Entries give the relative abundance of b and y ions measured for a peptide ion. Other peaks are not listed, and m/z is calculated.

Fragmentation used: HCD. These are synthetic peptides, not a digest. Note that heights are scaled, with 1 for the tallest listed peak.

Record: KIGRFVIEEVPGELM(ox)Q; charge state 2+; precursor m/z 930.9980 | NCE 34
BEGIN PEAKS
> 147.076|0.09 <y1>
> 242.186|0.02 <b2>
> 294.112|0.23 <y2>
> 407.196|0.09 <y3>
> 455.309|0.04 <b4>
> 536.811|0.08 <b9^2>
> 586.345|0.11 <b10^2>
> 602.377|0.03 <b5>
> 634.872|0.03 <b11^2>
> 690.313|0.58 <y6>
> 701.446|0.07 <b6>
> 727.904|0.13 <b13^2>
> 784.446|0.06 <b14^2>
> 789.381|0.03 <y7>
> 814.530|0.09 <b7>
> 943.572|0.14 <b8>
> 1072.615|1.00 <b9>
> 1171.683|0.89 <b10>
> 1268.736|0.02 <b11>
> 1325.758|0.08 <b12>
> 1454.800|0.38 <b13>
> 1567.884|0.07 <b14>
END PEAKS

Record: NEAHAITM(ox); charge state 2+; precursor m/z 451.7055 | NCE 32
BEGIN PEAKS
> 166.053|1.00 <y1>
> 244.093|0.12 <b2>
> 267.101|0.38 <y2>
> 315.130|0.04 <b3>
> 380.185|0.01 <y3>
> 452.189|0.23 <b4>
> 523.226|0.46 <b5>
> 588.281|0.02 <y5>
> 636.310|0.16 <b6>
> 659.318|0.06 <y6>
> 737.358|0.05 <b7>
END PEAKS

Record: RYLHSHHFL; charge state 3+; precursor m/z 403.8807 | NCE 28
BEGIN PEAKS
> 132.102|0.11 <y1>
> 279.170|0.31 <y2>
> 285.661|0.14 <b4^2>
> 320.172|0.08 <b2>
> 329.177|0.08 <b5^2>
> 397.706|0.27 <b6^2>
> 416.229|0.19 <y3>
> 433.256|0.56 <b3>
> 466.236|0.79 <b7^2>
> 539.770|0.13 <b8^2>
> 570.315|0.19 <b4>
> 640.320|0.12 <y5>
> 657.347|0.17 <b5>
> 794.406|1.00 <b6>
END PEAKS

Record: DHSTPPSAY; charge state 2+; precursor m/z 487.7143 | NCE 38
BEGIN PEAKS
> 182.081|1.00 <y1>
> 253.093|0.28 <b2>
> 253.118|0.18 <y2>
> 269.616|0.03 <b5^2>
> 340.125|0.09 <b3>
> 437.203|0.02 <y4>
> 441.173|0.31 <b4>
> 534.256|0.04 <y5>
> 538.226|0.05 <b5>
> 722.310|0.02 <b7>
> 793.348|0.01 <b8>
END PEAKS

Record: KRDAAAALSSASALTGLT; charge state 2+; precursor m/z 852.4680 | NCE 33
BEGIN PEAKS
> 120.066|0.11 <y1>
> 233.150|0.27 <y2>
> 285.203|0.07 <b2>
> 290.171|0.07 <y3>
> 391.219|0.19 <y4>
> 400.230|0.13 <b3>
> 442.751|0.14 <b9^2>
> 471.267|0.10 <b4>
> 486.267|0.20 <b10^2>
> 504.303|0.10 <y5>
> 521.786|0.42 <b11^2>
> 542.305|0.24 <b5>
> 565.302|0.67 <b12^2>
> 575.340|0.03 <y6>
> 600.820|1.00 <b13^2>
> 613.342|0.35 <b6>
> 657.362|0.63 <b14^2>
> 684.379|0.56 <b7>
> 707.886|0.33 <b15^2>
> 733.409|0.02 <y8>
> 736.397|0.72 <b16^2>
> 788.420|0.05 <y17^2>
> 792.939|0.25 <b17^2>
> 797.463|0.64 <b8>
> 884.495|0.25 <b9>
> 971.527|0.12 <b10>
> 1042.564|0.32 <b11>
> 1129.596|0.19 <b12>
> 1200.633|0.52 <b13>
> 1313.717|0.26 <b14>
> 1471.786|0.02 <b16>
END PEAKS